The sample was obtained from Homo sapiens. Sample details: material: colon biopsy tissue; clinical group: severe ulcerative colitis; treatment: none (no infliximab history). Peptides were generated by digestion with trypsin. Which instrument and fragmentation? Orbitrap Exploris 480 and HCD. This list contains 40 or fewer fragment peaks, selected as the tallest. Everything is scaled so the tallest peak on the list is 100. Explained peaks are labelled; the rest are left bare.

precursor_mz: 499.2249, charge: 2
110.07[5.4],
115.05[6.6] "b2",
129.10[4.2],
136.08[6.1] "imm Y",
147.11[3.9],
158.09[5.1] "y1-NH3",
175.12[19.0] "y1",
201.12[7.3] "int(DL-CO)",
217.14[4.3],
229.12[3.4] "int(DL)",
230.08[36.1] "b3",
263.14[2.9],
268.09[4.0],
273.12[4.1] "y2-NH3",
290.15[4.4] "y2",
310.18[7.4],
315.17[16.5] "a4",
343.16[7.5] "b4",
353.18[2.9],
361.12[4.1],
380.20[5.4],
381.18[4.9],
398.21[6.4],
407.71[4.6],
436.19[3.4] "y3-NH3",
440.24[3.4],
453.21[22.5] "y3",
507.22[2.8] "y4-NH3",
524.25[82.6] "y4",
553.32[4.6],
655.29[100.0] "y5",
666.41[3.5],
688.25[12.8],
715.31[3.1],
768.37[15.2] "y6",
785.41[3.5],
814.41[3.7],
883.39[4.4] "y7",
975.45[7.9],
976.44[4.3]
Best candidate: GGDLMAYDR (prob. 99%)
Chemical formula: C41H64N12O15S
Matched intensity: 76%
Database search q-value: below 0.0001
Protein match: Heterogeneous nuclear ribonucleoprotein K (HNRNPK, P61978)
Species: Homo sapiens
Observed mass: 996.435 Da
Order not fixed by the main ion series: none